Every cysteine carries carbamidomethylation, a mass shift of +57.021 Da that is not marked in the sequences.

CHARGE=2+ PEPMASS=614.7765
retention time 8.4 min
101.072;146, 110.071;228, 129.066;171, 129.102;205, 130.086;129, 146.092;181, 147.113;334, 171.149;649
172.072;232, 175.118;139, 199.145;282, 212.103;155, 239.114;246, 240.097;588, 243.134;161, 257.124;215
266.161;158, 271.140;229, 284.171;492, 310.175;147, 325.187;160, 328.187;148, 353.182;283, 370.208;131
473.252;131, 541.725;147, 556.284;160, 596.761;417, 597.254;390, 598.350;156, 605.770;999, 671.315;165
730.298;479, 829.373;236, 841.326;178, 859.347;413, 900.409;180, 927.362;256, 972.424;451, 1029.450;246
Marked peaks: [(147.113, "y1 +K"), (284.171, "y2 +H"), (730.298, "y6"), (859.347, "y7 +E"), (972.424, "y8 +L"), (257.124, "b2 +QQ"), (370.208, "b3 +L"), (541.725, "b9^2"), (129.102, "y1-H2O"), (130.086, "y1-NH3"), (266.161, "y2-H2O"), (841.326, "y7-H2O"), (239.114, "b2-H2O"), (240.097, "b2-NH3"), (353.182, "b3-NH3"), (597.254, "b5-NH3"), (927.362, "b8-H2O"), (101.072, "a1"), (605.770, "precursor-H2O^2"), (243.134, "int. LE"), (110.071, "immonium H")]
Interpretation: QQLEDSEDHK
Reliability: 99%
Elemental formula: C49H77N15O22 | Theoretical neutral mass: 1227.5368 Da | Error: +1.4 ppm | Matched intensity: 61% | Cleavages seen: 5 of 9 | Precursor neutral mass: 1227.538 Da

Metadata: Organism: Marchantia polymorpha. The sample: run type: fraction series; material: thallus with rhizoids; pooled conditions: Tak-1, Tak-2, Mpfer-1, Mpmri-1; extract: strong cation exchange fractionation; fraction: SCX fraction 5. Protease used: trypsin. Measured on Q Exactive Plus (HCD).